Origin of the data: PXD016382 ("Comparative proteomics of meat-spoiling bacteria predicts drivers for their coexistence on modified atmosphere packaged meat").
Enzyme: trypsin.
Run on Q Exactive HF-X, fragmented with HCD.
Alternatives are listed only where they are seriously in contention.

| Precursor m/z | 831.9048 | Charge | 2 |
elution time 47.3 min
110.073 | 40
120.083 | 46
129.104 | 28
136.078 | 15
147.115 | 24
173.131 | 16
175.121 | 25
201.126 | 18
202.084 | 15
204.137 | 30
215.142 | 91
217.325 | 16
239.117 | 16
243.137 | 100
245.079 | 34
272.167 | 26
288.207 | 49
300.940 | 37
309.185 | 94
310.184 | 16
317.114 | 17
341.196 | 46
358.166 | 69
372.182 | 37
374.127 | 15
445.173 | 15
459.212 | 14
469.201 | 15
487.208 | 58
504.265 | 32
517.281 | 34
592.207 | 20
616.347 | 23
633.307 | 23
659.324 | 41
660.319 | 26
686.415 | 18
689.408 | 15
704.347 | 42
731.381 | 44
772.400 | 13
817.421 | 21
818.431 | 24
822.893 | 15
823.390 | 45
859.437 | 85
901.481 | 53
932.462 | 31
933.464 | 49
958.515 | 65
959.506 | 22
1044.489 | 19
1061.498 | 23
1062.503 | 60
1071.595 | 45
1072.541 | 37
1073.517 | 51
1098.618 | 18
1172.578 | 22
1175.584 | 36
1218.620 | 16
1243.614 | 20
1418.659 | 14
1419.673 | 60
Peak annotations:
* 175.121 = y1 +R
* 288.207 = y2 +L
* 517.281 = y4 +ND
* 616.347 = y5 +V
* 731.381 = y6 +D
* 859.437 = y7 +Q
* 958.515 = y8 +V
* 1071.595 = y9 +L
* 1218.620 = y10 +M[Oxidation]
* 202.084 = b2 +SN
* 317.114 = b3 +D
* 445.173 = b4 +Q
* 592.207 = b5 +M[Oxidation]
* 822.893 = parent-H2O(2+)
* 823.390 = parent-NH3(2+)
Peptide call: SNDQM[Oxidation]LVQDVNDLR (0.99)
Calculated monoisotopic mass: 1661.7679 Da
Share of listed intensity explained: 23%
Backbone bonds with an ion: 11 of 13
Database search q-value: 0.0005
Observed mass: 1661.795 Da
Likely also present: IEDELEDLAEYHGK, 2+, precursor 830.90. Ions: y1 147.115, y2 204.137, b2 243.137, y3 341.196, b3 358.166, b4 487.208, y4 504.265, y5 633.307, y6 704.347, y8 932.462, y9 1061.498, y12 1418.659